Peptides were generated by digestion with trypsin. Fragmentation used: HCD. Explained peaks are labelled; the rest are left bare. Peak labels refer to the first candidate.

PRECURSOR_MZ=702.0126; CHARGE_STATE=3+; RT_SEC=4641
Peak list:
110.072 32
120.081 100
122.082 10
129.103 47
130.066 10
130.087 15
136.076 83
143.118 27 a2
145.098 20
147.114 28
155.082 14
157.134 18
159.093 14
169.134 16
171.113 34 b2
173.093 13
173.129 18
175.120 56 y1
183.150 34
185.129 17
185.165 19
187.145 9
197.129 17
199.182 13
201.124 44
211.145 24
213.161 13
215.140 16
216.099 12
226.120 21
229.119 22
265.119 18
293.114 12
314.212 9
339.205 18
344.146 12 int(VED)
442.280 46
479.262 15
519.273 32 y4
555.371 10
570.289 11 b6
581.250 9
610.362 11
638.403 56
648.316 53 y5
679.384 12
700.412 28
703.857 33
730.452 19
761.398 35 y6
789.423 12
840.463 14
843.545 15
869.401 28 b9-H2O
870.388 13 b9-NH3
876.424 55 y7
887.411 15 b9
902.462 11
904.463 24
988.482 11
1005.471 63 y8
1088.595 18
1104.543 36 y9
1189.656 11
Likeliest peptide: VAVDGQSETIVEDIENMVR
Posterior probability: 0.99
Alternatives: -
Chemical formula: C87H146N24O34S
Mass error: +0.3 ppm
Explained intensity: 30%
Backbone bonds with an ion: 10 of 18
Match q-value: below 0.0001
Order not shown by the fragments: V1-A2, V3-Q6, S7-T9, N16-V18